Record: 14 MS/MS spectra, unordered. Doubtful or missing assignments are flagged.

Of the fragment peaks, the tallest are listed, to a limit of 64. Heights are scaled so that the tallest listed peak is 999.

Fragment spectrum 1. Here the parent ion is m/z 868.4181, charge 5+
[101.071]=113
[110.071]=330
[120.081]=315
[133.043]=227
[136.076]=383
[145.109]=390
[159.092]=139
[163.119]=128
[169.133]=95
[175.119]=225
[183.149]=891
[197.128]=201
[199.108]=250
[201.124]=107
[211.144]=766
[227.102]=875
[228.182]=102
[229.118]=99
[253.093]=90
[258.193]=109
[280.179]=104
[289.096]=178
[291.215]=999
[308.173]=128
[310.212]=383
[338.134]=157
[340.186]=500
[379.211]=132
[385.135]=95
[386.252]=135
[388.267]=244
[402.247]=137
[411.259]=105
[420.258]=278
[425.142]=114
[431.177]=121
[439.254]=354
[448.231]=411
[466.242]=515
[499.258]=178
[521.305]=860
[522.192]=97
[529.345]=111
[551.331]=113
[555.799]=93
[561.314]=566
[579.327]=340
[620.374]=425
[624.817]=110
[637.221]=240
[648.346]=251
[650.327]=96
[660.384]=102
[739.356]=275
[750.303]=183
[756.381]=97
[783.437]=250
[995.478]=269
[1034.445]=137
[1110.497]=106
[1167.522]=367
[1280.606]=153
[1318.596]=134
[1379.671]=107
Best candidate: (+144.10)-YASIC(+57.02)QQN(+0.98)GIVPIVEPEILPDGDHDLSC(+57.02)C(+57.02)QYVTEK(+144.10) selected as M+1
ID confidence: 0.90
Intensity explained: 82%
Neutral mass: 4337.054 Da (M+1 peak)
Assignments: y1+ (291.215), y2+ (420.258), y3+ (521.305), y4+ (620.374), y5+ (783.437), y9+ (1318.596), y16++ (1034.445), b1+ (308.173), b2+ (379.211), b3+ (466.242), b4+ (579.327), b5+ (739.356), b7+ (995.478), b8+ (1110.497), b9+ (1167.522), b10+ (1280.606), b11+ (1379.671), y2-H2O+ (402.247), b3-H2O+ (448.231), b4-H2O+ (561.314), a1+ (280.179), a4+ (551.331), int VP-CO (169.133), int PI-CO (183.149), int VP (197.128), int EP-CO (199.108), int SI (201.124), int PI (211.144), int EP (227.102), int VE (229.118), int DH (253.093), int C(+57.02)Q (289.096), int IVP (310.212), int PEI (340.186), int PDGD (385.135), int DGDH (425.142), int PIVE (439.254), int PDGDH (522.192), int PDGDHD (637.221), Imm-Q (101.071), Imm-H (110.071), Imm-C(cam) (133.043), Imm-Y (136.076), whole tag (145.109)

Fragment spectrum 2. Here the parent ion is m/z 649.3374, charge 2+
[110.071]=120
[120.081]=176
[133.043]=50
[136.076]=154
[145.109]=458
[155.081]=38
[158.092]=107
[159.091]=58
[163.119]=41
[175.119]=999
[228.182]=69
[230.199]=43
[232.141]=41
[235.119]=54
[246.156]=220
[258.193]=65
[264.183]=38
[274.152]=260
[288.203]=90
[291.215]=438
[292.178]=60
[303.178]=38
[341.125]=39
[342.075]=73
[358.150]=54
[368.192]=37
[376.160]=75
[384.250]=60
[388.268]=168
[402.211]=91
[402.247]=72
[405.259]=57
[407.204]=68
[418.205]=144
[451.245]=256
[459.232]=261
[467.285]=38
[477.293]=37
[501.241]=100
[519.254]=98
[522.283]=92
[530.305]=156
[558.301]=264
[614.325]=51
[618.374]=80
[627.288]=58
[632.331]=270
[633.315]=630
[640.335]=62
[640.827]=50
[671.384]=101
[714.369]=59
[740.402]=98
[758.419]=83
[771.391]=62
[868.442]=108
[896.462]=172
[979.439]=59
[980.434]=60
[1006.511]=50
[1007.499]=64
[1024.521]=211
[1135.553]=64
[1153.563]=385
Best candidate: (+144.10)-EQGVLSFW(+31.99)R
ID confidence: 0.90
Intensity explained: 47%
Neutral mass: 1296.660 Da
Assignments: y1+ (175.119), y4+ (627.288), y7+ (896.462), y8+ (1024.521), b1+ (274.152), b2+ (402.211), b3+ (459.232), b4+ (558.301), b5+ (671.384), b6+ (758.419), y1-NH3+ (158.092), y2-NH3+ (376.160), y8-H2O+ (1006.511), y8-NH3+ (1007.499), b6-H2O+ (740.402), a1+ (246.156), a4+ (530.305), precursor-H2O++ (640.335), precursor-NH3++ (640.827), Imm-F (120.081), Imm-W (159.091), whole tag (145.109)

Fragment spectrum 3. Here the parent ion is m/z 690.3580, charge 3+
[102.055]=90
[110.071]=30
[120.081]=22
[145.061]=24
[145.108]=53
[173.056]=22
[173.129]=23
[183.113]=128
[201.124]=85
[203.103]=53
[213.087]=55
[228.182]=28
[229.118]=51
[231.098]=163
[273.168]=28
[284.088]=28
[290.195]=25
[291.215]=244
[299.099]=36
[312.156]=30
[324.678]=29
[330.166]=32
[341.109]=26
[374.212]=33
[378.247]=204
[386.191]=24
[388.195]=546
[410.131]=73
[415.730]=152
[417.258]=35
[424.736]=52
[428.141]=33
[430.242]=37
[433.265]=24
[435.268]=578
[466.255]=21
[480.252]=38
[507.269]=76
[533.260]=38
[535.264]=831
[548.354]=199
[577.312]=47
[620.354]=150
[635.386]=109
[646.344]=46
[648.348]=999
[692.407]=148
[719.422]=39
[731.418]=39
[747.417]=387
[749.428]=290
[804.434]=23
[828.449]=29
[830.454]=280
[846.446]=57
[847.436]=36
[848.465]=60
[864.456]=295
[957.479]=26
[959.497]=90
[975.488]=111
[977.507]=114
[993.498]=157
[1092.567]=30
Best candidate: (+144.10)-GADFLVTEVEN(+0.98)GGSLGSK(+144.10)
ID confidence: 0.99
Intensity explained: 89%
Neutral mass: 2068.052 Da
Assignments: y1+ (291.215), y2+ (378.247), y3+ (435.268), y4+ (548.354), y5+ (635.386), y6+ (692.407), y7+ (749.428), y8+ (864.456), y9+ (993.498), y10+ (1092.567), b2+ (273.168), b3+ (388.195), b4+ (535.264), b5+ (648.348), b6+ (747.417), b7+ (848.465), b8+ (977.507), y3-H2O+ (417.258), y7-H2O+ (731.418), y8-H2O+ (846.446), y8-NH3+ (847.436), y9-H2O+ (975.488), b7-H2O+ (830.454), b8-H2O+ (959.497), a4+ (507.269), a5+ (620.354), a6+ (719.422), int GS (145.061), int N(+0.98)G (173.056), int VT-CO (173.129), int VT-H2O (183.113), int VT (201.124), int TE-CO (203.103), int TE-H2O (213.087), int EV (229.118), int TE (231.098), int VTE-H2O (312.156), int VTE (330.166), Imm-E (102.055), Imm-F (120.081), whole tag (145.108)

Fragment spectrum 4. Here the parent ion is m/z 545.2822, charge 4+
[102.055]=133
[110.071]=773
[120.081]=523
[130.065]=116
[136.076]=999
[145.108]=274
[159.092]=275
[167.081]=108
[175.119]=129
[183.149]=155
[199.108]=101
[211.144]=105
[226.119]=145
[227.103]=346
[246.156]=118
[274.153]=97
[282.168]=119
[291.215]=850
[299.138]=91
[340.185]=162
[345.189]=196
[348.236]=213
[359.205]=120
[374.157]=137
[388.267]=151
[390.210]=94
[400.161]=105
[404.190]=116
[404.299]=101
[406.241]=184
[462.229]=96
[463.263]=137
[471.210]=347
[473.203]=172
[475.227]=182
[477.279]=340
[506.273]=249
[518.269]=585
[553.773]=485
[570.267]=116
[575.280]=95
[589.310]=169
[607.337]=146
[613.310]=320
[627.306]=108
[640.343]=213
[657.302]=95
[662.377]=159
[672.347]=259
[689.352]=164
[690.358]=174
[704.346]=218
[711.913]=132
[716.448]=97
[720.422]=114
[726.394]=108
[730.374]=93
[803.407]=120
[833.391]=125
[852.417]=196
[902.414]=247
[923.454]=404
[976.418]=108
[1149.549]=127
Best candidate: (+144.10)-HPYFYAPELLYYAN(+0.98)K(+144.10)
ID confidence: 0.99
Intensity explained: 42%
Neutral mass: 2177.100 Da
Assignments: y1+ (291.215), y2+ (406.241), y3+ (477.279), y4+ (640.343), y5+ (803.407), b1+ (282.168), b4+ (689.352), b5+ (852.417), b6+ (923.454), b6++ (462.229), b8+ (1149.549), b8++ (575.280), int PEL (340.185), Imm-E (102.055), Imm-H (110.071), Imm-F (120.081), Imm-Y (136.076), whole tag (145.108)

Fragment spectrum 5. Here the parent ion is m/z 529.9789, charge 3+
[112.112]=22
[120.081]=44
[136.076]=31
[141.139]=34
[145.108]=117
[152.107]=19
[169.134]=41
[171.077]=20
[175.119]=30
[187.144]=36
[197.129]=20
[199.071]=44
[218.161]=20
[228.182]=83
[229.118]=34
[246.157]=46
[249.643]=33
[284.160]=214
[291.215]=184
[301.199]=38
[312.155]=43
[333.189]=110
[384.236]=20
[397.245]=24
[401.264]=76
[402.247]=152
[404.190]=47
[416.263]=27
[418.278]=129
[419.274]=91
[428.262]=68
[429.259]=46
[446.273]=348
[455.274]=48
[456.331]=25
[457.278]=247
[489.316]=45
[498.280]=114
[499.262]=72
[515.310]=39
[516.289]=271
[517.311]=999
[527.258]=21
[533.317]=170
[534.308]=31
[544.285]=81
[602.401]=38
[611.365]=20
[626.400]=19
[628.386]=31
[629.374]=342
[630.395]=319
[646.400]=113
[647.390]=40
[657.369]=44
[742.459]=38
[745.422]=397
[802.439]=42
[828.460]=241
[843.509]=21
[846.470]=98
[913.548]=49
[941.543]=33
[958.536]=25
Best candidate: no peptide assigned
Neutral mass: 1586.915 Da

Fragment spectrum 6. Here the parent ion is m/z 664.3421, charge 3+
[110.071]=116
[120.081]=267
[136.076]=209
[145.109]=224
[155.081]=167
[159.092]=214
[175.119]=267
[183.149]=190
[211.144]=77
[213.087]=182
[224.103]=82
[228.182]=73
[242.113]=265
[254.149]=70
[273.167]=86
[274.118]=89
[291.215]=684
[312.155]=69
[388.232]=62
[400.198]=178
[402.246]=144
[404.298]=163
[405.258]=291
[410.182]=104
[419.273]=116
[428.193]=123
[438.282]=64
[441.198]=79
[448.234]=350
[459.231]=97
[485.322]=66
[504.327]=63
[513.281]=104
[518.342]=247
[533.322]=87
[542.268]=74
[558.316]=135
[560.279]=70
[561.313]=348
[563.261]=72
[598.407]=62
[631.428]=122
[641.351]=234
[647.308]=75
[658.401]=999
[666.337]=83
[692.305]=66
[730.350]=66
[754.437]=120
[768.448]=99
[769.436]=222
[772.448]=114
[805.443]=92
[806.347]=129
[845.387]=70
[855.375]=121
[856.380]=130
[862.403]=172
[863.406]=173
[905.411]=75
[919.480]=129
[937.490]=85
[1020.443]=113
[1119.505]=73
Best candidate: (+144.10)-QWVTLVVDVNEC(+57.02)LDR selected as M+1
ID confidence: 0.99
Intensity explained: 20%
Neutral mass: 1990.004 Da (M+1 peak)
Assignments: y1+ (175.119), y4+ (563.261), y5+ (692.305), y6+ (806.347), y7+ (905.411), y8+ (1020.443), y9+ (1119.505), y11++ (666.337), b1+ (273.167), b3+ (558.316), b5+ (772.448), b4-H2O+ (641.351), b5-H2O+ (754.437), Imm-W (159.092), whole tag (145.109)

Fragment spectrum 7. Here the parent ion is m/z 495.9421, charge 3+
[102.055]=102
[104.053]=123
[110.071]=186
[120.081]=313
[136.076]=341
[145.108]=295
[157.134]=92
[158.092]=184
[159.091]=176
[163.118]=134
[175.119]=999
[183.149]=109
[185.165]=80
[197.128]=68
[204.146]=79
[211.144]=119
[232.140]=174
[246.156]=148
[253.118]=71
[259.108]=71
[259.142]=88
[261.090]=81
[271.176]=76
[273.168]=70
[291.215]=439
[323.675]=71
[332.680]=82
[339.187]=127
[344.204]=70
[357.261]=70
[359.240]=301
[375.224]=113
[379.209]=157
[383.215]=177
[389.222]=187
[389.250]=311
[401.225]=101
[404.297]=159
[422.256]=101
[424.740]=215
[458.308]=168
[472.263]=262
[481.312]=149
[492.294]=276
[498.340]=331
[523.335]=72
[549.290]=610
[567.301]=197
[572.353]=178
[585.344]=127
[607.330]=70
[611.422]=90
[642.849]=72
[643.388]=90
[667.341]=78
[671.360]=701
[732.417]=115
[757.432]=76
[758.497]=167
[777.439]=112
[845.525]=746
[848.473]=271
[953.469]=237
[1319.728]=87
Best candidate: (+144.10)-GAAGALLVYDITR with a sodium ion in place of a proton (+21.982 Da) (unlocalised)
ID confidence: 0.90
Neutral mass: 1484.804 Da
Assignments: y1+ (175.119), y3+ (389.250), y11++ (607.330), y12++ (642.849), b2+ (273.168), b3+ (344.204), b4+ (401.225), b5+ (472.263), b6+ (585.344), y1-NH3+ (158.092), y2-NH3+ (259.142), b4-H2O+ (383.215), Imm-Y (136.076), whole tag (145.108)

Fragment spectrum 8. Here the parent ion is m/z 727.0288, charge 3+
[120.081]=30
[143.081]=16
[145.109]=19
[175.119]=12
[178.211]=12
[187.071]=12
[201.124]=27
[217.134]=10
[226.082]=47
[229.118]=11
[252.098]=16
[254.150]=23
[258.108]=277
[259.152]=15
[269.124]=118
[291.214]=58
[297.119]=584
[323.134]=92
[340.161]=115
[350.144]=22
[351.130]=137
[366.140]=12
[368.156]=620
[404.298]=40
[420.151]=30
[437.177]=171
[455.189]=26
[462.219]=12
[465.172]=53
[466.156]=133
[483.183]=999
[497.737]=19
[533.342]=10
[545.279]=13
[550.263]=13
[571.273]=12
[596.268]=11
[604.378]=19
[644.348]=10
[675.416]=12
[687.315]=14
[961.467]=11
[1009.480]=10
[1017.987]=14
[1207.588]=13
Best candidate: (+144.10)-NATNVEQAFMTMAAEIK(+144.10) + a sodium ion in place of a proton (+21.982 Da) (site open)
ID confidence: 0.40
Other contenders: none of these, 0.60
Neutral mass: 2178.065 Da
Assignments: y1+ (291.214), y2+ (404.298), y3+ (533.342), y4+ (604.378), y5+ (675.416), b1+ (259.152), b4+ (545.279), b5+ (644.348), Imm-F (120.081), whole tag (145.109)

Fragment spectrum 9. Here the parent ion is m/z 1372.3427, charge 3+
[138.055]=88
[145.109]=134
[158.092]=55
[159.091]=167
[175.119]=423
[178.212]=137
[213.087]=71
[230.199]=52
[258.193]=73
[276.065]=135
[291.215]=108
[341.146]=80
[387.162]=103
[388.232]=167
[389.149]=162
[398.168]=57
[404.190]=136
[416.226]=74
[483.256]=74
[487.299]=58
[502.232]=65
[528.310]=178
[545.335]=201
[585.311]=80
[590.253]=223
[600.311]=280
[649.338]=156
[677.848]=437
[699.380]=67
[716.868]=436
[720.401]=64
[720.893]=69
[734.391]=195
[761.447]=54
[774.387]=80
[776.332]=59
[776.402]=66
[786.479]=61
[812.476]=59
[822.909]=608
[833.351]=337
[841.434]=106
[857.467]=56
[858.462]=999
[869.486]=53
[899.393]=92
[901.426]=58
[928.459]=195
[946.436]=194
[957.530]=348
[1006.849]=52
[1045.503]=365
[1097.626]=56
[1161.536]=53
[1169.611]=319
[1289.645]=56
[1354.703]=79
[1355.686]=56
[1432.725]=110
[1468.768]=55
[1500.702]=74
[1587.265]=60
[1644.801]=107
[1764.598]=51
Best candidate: (+144.10)-IMRPTDVPDQGLLC(+57.02)DLLWSDPDK(+144.10)DVLGWGENDR selected as M+1
ID confidence: 0.99
Intensity explained: 82%
Neutral mass: 4114.006 Da (M+1 peak)
Assignments: y1+ (175.119), y3+ (404.190), y5+ (590.253), y6+ (776.332), y7+ (833.351), y8+ (946.436), y9+ (1045.503), y11+ (1432.725), y11++ (716.868), y12++ (774.387), y13+ (1644.801), y13++ (822.909), b1+ (258.193), b3+ (545.335), b6+ (858.462), b7+ (957.530), b9+ (1169.611), b9++ (585.311), b10++ (649.338), b11++ (677.848), b12++ (734.391), b15++ (928.459), y1-NH3+ (158.092), y3-NH3+ (387.162), b3-NH3+ (528.310), b6-NH3+ (841.434), a1+ (230.199), int PD (213.087), int C(+57.02)D (276.065), int PDQ (341.146), int DK(+144.10) (388.232), int LC(+57.02)D (389.149), int PDQG (398.168), int K(+144.10)DV (487.299), int LLC(+57.02)D (502.232), int DPDK(+144.10) (600.311), int PDK(+144.10)DV (699.380), Imm-W (159.091), whole tag (145.109)

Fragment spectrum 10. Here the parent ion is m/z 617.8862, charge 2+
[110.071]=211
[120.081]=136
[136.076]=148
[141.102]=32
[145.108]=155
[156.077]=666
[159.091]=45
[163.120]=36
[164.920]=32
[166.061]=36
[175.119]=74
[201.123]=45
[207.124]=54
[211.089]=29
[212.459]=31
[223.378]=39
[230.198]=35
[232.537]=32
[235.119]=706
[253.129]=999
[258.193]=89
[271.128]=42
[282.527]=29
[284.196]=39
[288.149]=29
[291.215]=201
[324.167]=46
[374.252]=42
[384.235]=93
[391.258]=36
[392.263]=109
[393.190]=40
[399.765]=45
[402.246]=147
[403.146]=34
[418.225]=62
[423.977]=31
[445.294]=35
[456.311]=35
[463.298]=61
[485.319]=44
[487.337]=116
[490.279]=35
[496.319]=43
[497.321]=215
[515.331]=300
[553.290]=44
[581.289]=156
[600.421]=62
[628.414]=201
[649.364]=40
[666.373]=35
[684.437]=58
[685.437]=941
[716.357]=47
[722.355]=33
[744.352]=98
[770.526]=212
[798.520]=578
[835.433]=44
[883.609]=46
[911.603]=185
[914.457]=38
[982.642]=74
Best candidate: (+144.10)-IGSLLGLLAPH
ID confidence: 0.99
Intensity explained: 74%
Neutral mass: 1233.758 Da
Termini: one end was not made by the enzyme
Assignments: y1+ (156.077), y2+ (253.129), y3+ (324.167), b1+ (258.193), b3+ (402.246), b4+ (515.331), b5+ (628.414), b6+ (685.437), b7+ (798.520), b8+ (911.603), b9+ (982.642), y2-H2O+ (235.119), b3-H2O+ (384.235), b4-H2O+ (497.321), a1+ (230.198), a3+ (374.252), a4+ (487.337), a5+ (600.421), a7+ (770.526), a8+ (883.609), int SL (201.123), int LLG (284.196), Imm-H (110.071), whole tag (145.108)

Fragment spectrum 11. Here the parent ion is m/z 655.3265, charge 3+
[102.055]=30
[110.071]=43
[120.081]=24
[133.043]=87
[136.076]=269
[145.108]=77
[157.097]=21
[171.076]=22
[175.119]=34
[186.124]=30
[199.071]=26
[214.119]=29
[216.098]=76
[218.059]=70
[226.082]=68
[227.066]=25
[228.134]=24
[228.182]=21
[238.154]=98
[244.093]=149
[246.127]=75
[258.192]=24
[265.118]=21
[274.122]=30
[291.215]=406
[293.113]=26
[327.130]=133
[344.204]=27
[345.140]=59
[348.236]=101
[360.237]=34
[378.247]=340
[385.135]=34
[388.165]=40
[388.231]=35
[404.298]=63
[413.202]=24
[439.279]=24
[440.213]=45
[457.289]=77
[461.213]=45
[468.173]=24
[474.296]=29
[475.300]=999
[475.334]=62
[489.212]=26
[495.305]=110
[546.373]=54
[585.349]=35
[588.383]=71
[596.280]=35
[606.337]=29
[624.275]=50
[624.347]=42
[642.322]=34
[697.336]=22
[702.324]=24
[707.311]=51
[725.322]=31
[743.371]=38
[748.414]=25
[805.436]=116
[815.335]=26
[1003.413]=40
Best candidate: NETLGGTC(+57.02)LNVGC(+57.02)IPSK(+144.10)
ID confidence: 0.99
Intensity explained: 68%
Neutral mass: 1962.958 Da
Assignments: y1+ (291.215), y2+ (378.247), y3+ (475.300), y3++ (238.154), y4+ (588.383), y5+ (748.414), y6+ (805.436), b2+ (244.093), b3+ (345.140), y2-H2O+ (360.237), y3-H2O+ (457.289), b2-H2O+ (226.082), b2-NH3+ (227.066), b3-H2O+ (327.130), b4-H2O+ (440.213), b8-H2O+ (815.335), a2+ (216.098), int VG (157.097), int NV-CO (186.124), int NV (214.119), int GC(+57.02) (218.059), int LN (228.134), int C(+57.02)L-CO (246.127), int C(+57.02)L (274.122), int C(+57.02)LN (388.165), int TC(+57.02)LN (489.212), Imm-E (102.055), Imm-C(cam) (133.043), whole tag (145.108)

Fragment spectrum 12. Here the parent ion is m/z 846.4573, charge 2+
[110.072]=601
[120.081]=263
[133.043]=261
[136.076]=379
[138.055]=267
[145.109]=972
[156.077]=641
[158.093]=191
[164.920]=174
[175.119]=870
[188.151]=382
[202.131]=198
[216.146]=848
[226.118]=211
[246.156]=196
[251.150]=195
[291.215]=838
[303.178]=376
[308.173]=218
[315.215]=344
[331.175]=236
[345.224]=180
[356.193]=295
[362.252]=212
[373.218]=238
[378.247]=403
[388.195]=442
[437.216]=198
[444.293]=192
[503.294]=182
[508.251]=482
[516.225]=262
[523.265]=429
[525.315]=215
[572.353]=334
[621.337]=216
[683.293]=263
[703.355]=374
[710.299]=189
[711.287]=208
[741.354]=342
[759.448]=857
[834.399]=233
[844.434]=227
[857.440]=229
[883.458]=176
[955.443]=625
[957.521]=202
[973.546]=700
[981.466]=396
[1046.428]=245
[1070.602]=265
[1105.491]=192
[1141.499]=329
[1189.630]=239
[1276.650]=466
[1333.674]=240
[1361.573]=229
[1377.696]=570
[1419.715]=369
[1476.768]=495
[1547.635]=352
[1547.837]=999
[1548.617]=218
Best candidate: (+144.10)-AVTSTDVDIVFSK(+144.10) plus a sodium ion in place of a proton (+21.982 Da), site not determined
ID confidence: 0.90
Neutral mass: 1690.900 Da
Assignments: y1+ (291.215), y2+ (378.247), y3+ (525.315), y7+ (973.546), y9+ (1189.630), y10+ (1276.650), y11+ (1377.696), y12+ (1476.768), b1+ (216.146), b2+ (315.215), b4+ (503.294), b8+ (955.443), a1+ (188.151), Imm-F (120.081), whole tag (145.109)

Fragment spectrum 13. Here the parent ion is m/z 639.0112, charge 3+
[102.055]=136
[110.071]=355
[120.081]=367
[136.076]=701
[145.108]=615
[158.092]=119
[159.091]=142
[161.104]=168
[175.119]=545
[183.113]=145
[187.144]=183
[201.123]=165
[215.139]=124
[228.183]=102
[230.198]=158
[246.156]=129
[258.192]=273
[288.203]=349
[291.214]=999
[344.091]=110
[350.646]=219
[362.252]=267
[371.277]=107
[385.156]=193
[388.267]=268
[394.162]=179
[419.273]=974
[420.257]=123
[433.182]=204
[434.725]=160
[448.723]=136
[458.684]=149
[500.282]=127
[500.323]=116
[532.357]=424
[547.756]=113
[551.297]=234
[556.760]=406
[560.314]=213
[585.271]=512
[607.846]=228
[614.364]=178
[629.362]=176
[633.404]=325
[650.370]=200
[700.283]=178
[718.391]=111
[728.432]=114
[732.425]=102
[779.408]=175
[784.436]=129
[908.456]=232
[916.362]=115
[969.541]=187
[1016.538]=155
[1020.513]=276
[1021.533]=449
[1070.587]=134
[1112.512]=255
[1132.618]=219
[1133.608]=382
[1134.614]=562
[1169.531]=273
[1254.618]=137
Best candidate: (+144.10)-DREGFFTN(+0.98)GLTLGAK(+144.10)
ID confidence: 0.70
Other contenders: none of these, 0.30
Neutral mass: 1914.012 Da
Assignments: y1+ (291.214), y2+ (362.252), y3+ (419.273), y4+ (532.357), y5+ (633.404), b6++ (448.723), b8+ (1112.512), b8++ (556.760), b9+ (1169.531), b9++ (585.271), b8-H2O++ (547.756), Imm-E (102.055), Imm-F (120.081), whole tag (145.108)

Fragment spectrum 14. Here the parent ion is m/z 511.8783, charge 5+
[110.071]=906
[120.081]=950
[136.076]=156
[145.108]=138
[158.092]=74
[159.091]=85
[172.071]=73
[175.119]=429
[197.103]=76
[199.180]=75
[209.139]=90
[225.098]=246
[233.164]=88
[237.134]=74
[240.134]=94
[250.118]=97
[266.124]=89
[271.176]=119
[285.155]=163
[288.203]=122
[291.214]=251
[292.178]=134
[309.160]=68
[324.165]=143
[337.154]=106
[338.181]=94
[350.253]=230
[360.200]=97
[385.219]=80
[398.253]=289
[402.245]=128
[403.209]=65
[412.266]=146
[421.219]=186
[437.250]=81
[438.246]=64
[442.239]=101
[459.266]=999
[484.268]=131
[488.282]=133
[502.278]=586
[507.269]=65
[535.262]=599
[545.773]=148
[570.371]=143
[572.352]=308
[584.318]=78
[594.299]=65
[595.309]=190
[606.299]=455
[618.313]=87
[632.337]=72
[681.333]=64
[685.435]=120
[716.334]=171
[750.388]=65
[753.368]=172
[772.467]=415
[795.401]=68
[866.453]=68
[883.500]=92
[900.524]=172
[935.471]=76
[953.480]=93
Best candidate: (+144.10)-FENAFLSHVISQHQSLLGNIR selected as M+1
ID confidence: 0.98
Intensity explained: 71%
Neutral mass: 2554.355 Da (M+1 peak)
Assignments: y1+ (175.119), y2+ (288.203), y3+ (402.245), y4+ (459.266), y5+ (572.352), y6+ (685.435), y7+ (772.467), y8+ (900.524), b1+ (292.178), b2+ (421.219), b3+ (535.262), b4+ (606.299), b5+ (753.368), b6+ (866.453), b7+ (953.480), b8++ (545.773), b9++ (595.309), b15++ (935.471), y1-NH3+ (158.092), y2-NH3+ (271.176), y3-NH3+ (385.219), y4-NH3+ (442.239), y8-NH3+ (883.500), b2-H2O+ (403.209), b12-H2O++ (750.388), a3+ (507.269), int GN (172.071), int SH-CO (197.103), int HV-CO (209.139), int SH (225.098), int HV (237.134), int QH (266.124), int LGN (285.155), int SHV (324.165), int LSH (338.181), int LSHV (437.250), Imm-H (110.071), Imm-F (120.081), whole tag (145.108)

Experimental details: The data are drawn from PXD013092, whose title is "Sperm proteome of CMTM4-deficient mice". The sample was obtained from Mus musculus. The sample: material: sperm; itraq mix: Cmtm4 knockout and wild type. For digestion, trypsin was used. Run on Q Exactive.